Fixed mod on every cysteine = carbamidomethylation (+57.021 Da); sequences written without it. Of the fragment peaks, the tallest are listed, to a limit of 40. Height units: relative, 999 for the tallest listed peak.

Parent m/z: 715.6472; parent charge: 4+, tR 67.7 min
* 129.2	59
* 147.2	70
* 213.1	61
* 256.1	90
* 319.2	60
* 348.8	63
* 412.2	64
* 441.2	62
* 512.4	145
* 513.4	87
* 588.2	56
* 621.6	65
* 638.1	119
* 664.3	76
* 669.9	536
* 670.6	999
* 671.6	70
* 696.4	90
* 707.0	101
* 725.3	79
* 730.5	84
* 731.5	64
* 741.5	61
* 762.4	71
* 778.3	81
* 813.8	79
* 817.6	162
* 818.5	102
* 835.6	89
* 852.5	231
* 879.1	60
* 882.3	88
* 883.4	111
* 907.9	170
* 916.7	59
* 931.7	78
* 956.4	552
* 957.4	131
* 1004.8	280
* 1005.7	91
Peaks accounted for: 147.2 y1 +K; 879.1 y17^2+; 907.9 y18^2+ +G; 956.4 y19^2+ +P; 638.1 y19^3+; 1004.8 y20^2+ +P; 441.2 b4; 512.4 b5 +A; 852.5 b8 +PDQ; 129.2 y1-H2O; 835.6 y16^2+ or b8-NH3
Top candidate: TPIEAPDQPPGSFANVVDKVKPGVVAVK
Estimated confidence: 0.90
Chemical formula: C130H211N33O39
Calculated mass: 2858.5542 Da
Mass error: +1.9 ppm
Share of listed intensity explained: 33%
Backbone bonds with an ion: 7 of 27
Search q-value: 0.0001
Precursor neutral mass: 2858.560 Da

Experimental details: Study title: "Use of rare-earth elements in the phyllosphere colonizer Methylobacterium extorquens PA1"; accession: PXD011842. In terms of species, the sample is from Methylorubrum extorquens PA1. Experimental condition: strain: PA1; material: bacterial cells; setting: in planta (Arabidopsis thaliana phyllosphere). Enzyme: trypsin. Instrument used: Orbitrap Fusion. Fragmentation used: HCD. Expect fragment mass errors of up to 0.5 m/z.